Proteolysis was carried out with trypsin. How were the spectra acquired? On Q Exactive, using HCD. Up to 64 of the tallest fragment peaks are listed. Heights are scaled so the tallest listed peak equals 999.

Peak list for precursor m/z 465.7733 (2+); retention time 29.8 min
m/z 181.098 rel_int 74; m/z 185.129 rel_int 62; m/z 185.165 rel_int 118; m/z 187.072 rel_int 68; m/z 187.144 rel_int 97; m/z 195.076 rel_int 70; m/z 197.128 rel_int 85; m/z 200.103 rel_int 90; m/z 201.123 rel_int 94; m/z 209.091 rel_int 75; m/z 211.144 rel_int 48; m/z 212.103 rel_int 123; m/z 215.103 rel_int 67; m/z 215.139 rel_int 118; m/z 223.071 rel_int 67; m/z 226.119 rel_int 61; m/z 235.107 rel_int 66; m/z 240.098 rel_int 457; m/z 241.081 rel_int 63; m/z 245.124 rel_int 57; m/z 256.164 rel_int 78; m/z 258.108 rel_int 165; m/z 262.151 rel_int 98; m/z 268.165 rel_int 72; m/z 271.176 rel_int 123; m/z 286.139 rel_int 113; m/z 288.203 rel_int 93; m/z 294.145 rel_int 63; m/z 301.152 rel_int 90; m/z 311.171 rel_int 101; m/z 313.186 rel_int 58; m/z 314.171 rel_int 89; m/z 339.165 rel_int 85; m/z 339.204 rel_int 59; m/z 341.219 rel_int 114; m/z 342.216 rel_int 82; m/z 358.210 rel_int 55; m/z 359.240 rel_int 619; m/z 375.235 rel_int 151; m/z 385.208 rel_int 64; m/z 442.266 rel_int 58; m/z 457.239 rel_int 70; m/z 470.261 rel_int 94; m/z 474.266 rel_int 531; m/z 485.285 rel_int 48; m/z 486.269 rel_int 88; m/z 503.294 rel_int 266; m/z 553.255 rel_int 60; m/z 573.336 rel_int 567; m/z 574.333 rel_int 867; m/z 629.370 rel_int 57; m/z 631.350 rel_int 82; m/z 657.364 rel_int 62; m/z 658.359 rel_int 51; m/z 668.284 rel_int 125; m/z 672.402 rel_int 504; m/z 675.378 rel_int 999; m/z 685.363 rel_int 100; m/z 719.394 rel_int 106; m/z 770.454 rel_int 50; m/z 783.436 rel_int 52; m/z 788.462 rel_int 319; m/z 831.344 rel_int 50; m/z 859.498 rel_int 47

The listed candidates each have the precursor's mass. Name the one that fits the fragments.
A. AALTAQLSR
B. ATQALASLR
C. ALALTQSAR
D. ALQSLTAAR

Answer A: AALTAQLSR. Matched b and y ions per candidate: 8 for A, 4 for B, 4 for C and 3 for D.

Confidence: almost certain
Peak assignments:
262.151: y2
375.235: y3
503.294: y4
574.333: y5
675.378: y6
788.462: y7
859.498: y8
256.164: b3
245.124: y2-NH3
358.210: y3-NH3
485.285: y4-H2O
486.269: y4-NH3
657.364: y6-H2O
770.454: y7-H2O
339.204: b4-H2O
301.152: int TAQ
313.186: int AQL
Likely interfering peptide: EQVVDAIR (2+, m/z 465.26): b2 258.108, y2 288.203, y3 359.240, y4 474.266, y5 573.336, y6 672.402